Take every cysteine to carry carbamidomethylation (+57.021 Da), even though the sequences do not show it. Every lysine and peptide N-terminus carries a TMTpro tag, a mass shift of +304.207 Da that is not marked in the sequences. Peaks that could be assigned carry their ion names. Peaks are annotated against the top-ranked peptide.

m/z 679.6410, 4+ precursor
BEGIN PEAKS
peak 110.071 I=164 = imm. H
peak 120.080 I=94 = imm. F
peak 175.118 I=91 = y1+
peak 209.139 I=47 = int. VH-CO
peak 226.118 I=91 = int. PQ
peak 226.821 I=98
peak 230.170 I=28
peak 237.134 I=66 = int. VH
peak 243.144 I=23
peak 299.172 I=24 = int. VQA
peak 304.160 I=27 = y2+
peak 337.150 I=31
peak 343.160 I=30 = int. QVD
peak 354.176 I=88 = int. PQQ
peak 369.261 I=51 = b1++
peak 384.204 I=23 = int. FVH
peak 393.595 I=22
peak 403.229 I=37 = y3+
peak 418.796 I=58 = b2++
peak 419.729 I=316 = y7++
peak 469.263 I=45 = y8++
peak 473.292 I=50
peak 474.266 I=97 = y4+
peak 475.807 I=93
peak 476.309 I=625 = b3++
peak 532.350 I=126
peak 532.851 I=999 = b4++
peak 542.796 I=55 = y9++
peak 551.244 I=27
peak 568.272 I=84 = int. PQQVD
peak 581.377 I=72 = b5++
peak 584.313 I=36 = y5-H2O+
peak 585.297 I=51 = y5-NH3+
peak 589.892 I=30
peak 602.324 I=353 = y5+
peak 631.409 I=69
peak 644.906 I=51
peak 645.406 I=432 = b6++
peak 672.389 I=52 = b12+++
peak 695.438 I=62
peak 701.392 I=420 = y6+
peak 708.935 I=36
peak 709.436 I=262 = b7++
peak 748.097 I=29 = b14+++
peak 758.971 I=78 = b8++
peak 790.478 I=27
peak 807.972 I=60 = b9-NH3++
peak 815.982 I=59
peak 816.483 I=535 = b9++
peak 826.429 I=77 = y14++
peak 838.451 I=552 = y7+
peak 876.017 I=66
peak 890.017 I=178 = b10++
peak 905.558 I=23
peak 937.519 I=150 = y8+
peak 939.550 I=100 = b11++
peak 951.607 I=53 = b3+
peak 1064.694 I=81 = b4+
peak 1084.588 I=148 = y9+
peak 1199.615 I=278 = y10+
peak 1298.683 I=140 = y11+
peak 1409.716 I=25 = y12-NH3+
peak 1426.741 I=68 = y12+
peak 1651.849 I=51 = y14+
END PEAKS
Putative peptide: KVDLPQQVDFVHVQAVER
ID confidence: 0.99
Could also be: nothing close
Modifications: only the fixed ones
Error: -0.6 ppm
Intensity explained: 89%
Bond coverage: 17 of 17
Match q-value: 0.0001
Source protein: Hypoxanthine phosphoribosyltransferase (hprT, Q6MRG3)
Residues: 56-73
Residues whose order the peaks leave open: none

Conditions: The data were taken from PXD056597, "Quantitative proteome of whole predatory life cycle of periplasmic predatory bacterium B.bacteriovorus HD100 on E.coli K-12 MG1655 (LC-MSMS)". Source organism: Bdellovibrio bacteriovorus HD100. The sample: strain: HD100 and K-12 MG1655; material: cell pellet; genotype: wild type; medium: Ca/HEPES buffer. The peptides come from proteins digested with trypsin. The data come from Orbitrap Fusion Lumos.